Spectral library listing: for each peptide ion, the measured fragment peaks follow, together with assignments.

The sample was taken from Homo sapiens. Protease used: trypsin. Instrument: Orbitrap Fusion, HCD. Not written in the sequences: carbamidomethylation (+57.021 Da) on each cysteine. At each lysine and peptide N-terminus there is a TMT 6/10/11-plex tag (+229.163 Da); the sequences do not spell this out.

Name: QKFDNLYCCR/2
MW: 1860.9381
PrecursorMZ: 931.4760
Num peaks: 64
103.496 13
103.501 10
103.552 12
103.557 11
138.054 4
158.135 5
159.132 5
173.452 5
173.462 18
175.119 14 y1+
176.159 5
230.170 30 intact tag
248.180 5
318.122 5 y2-NH3+
330.232 4 a1+
335.148 4 y2+
358.228 11 b1+
478.153 8 y3-NH3+
489.294 10
495.179 6 y3+
546.315 5 b5++
588.861 7
602.859 9 b6++
616.372 5
641.217 4 y4-NH3+
658.241 5 y4+
684.390 8 b7++
687.490 4 a2+
715.490 9 b2+
750.406 6
752.863 6 y9++
764.408 6 b8++
771.328 6 y5+
844.408 7
852.414 4
852.915 12
853.421 17
862.554 5 b3+
868.343 6 y6-NH3+
885.371 86 y6+
885.971 19
901.460 14
910.965 5
914.451 6
914.947 7
922.468 13 p-H2O++
922.963 69 p-NH3++
976.578 6
977.581 59 b4+
1000.399 9 y7+
1091.626 13 b5+
1147.467 11 y8+
1176.711 5 a6+
1204.713 11 b6+
1367.780 9 b7+
1504.726 8 y9+
1614.793 4
1615.783 5
1632.786 12
1686.786 7
1687.793 20
1703.819 44
1704.818 100
1707.824 45
Estimated confidence: 0.99

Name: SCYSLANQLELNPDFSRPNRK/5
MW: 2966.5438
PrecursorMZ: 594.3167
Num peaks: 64
110.071 37
136.076 37 imm(Y)
159.091 10
173.456 36
230.170 34 intact tag
243.133 11
248.181 33
355.163 11
376.275 100 y1+
441.729 14
449.258 10 y9+++
477.234 23 b2+
483.031 15
483.281 9
487.271 10 y10+++
489.360 55
499.032 27
499.282 32
504.339 12
520.303 15
520.555 18
524.966 22 y11+++
545.275 10
561.973 11
567.341 18 y7++
567.980 24 y12+++
568.312 31 y12+++ isotope
573.027 12
574.007 10
580.008 13
586.341 15
588.668 12
605.674 33 y13+++
618.403 16
628.330 15
640.298 20 b3+
642.687 21
643.707 27
648.693 10
664.868 16 y9-NH3++
665.040 31
665.374 48
672.073 14
673.382 27 y9++
675.425 37
680.696 10
681.410 14
686.375 14 y15+++
686.709 19 y15+++ isotope
693.403 15
702.735 19
709.318 32 b4-H2O+
727.329 56 b4+
730.403 17 y10++
732.445 17
740.763 16
741.421 13
746.463 22
749.404 22
786.946 14 y11++
840.413 32 b5+
851.467 19 y12++
908.006 11 y13++
911.450 22 b6+
Estimated confidence: 0.99

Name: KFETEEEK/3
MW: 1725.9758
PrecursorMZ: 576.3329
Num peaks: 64
110.071 6
136.076 2
173.149 2
173.461 8
175.119 4
188.160 2
230.170 29 intact tag
248.181 10
280.220 6
294.217 7 b1++
353.754 7
367.751 4 b2++
376.276 14 y1+
418.275 9
432.273 18 b3++
468.799 5
482.797 7 b4++
505.319 11 y2+
533.322 6
543.326 3
543.826 15
547.319 14 b5++
561.327 2
561.657 8
568.317 2
569.996 2
570.331 17 p-H2O+++
587.428 4 b1+
597.839 4
611.839 11 b6++
634.362 14 y3+
662.364 3
676.362 11 b7++
685.367 10
705.430 2
749.414 12
763.404 11 y4+
763.924 2
764.926 2
775.926 3
776.423 10
776.925 12
777.930 14
784.933 38
785.434 79
785.934 93
786.437 100
799.932 2
800.431 3
863.543 3 b3+
864.453 17 y5+
993.502 6 y6+
994.518 5
996.517 3
997.538 3
1024.530 2
1093.626 3 b5+
1140.561 8 y7+
1222.670 2 b6+
1351.722 3 b7+
1410.736 4
1412.731 7
1416.752 6
1418.749 7
Estimated confidence: 0.99

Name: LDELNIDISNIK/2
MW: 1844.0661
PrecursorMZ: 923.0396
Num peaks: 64
102.560 16
102.564 7
102.615 15
102.620 7
120.081 9
173.149 6
173.455 16
173.464 6
175.119 13
230.170 90 intact tag
248.181 7
315.259 13 a1+
343.254 27 b1+
373.118 7
376.275 75 y1+
414.292 10
417.246 8
458.281 66 b2+
489.359 24 y2+
513.358 11
559.329 15 a3+
587.324 50 b3+
603.403 19 y3+
642.403 26
672.416 9 a4+
690.435 51 y4+
700.408 34 b4+
717.433 6
771.472 7
786.458 7 a5+
789.472 16
803.520 57 y5+
814.452 63 b5+
890.523 12
899.539 11 a6+
914.035 30 p-H2O++
914.532 77 p-NH3++
918.547 50 y6+
927.536 33 b6+
931.504 18
1004.563 15
1031.632 18 y7+
1041.554 7
1042.562 100 b7+
1091.595 15
1145.672 29 y8+
1147.635 7
1155.647 26 b8+
1172.610 11
1189.640 11
1242.679 13 b9+
1258.760 21 y9+
1338.714 6 b10-H2O+
1356.719 23 b10+
1387.800 31 y10+
1469.806 18 b11+
1487.809 6
1502.823 23 y11+
1615.906 13
1670.926 10
1672.929 8
1673.930 10
1686.947 18
1687.947 43
Estimated confidence: 0.99

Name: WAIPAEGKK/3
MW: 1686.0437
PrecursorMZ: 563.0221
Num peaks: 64
110.071 13
120.081 6
136.076 11
159.091 3 imm(W)
173.149 7
173.456 13
175.119 5
176.160 4
230.170 66 intact tag
248.180 15
258.123 5
376.275 31 y1+
380.148 4
388.255 7 a1+
395.780 21 y3++
416.250 21 b1+
433.298 4
459.292 3 a2+
460.303 5 y4++
473.329 6
475.343 5
487.286 36 b2+
489.358 9
492.104 4
502.319 11
530.307 3
535.308 3
537.309 3
543.846 7
544.348 85 y6++
557.017 5 p-H2O+++
572.371 7 a3+
600.370 46 b3+
600.890 18 y7++
601.382 19
603.842 3
613.858 4
636.407 28 y8++
645.855 5
656.396 5 b8++
665.399 6
729.448 26
756.455 4
756.954 4
757.962 6
764.466 3
764.966 37
765.467 88
765.968 93
766.470 100
790.557 5 y3+
797.879 4
858.526 3
897.508 7 b6+
929.567 8
930.563 14
932.571 15
1087.687 43 y6+
1271.800 3 y8+
1301.764 3
1372.806 5
1374.800 4
1376.822 4
1378.823 7
Estimated confidence: 0.98

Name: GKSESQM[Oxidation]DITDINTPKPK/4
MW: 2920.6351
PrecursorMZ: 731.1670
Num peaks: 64
173.455 6
173.464 2
230.170 8 intact tag
248.181 3
376.276 8 y1+
430.766 3 b4++
464.323 7 y4++
473.328 12 y2+
489.359 2
514.849 3 y5++
524.315 2
538.311 3 b6++
546.380 6
571.869 2 y6++
610.338 3
628.410 9 y7++
637.343 7
669.341 6 b8++
685.922 2 y8++
693.898 4
694.159 4
697.048 2
698.908 5
699.408 10
704.164 4
704.415 2
708.910 2
710.665 2
710.914 6
711.163 7
714.917 14
715.167 68 p-CH4SO++++
715.418 100 p-CH4SO++++ isotope
715.668 82 p-CH4SO++++ 2nd isotope
720.161 3
720.410 2
722.402 4
723.422 2
725.090 3
725.883 2 b9++
726.667 4 p-H2O++++
726.911 7 p-NH3++++
727.165 7 p-NH3++++ isotope
736.448 4 y9++
744.406 2
789.478 3
792.992 4 y10++
801.924 9
833.923 7 b11++
850.501 2 y11++
870.535 2
882.482 2
892.522 2
900.514 6
900.847 11
908.459 2
915.481 3
916.501 3
916.846 2
921.845 5
923.957 2
927.641 7 y4+
947.487 2 b13++
1018.075 3
Estimated confidence: 0.99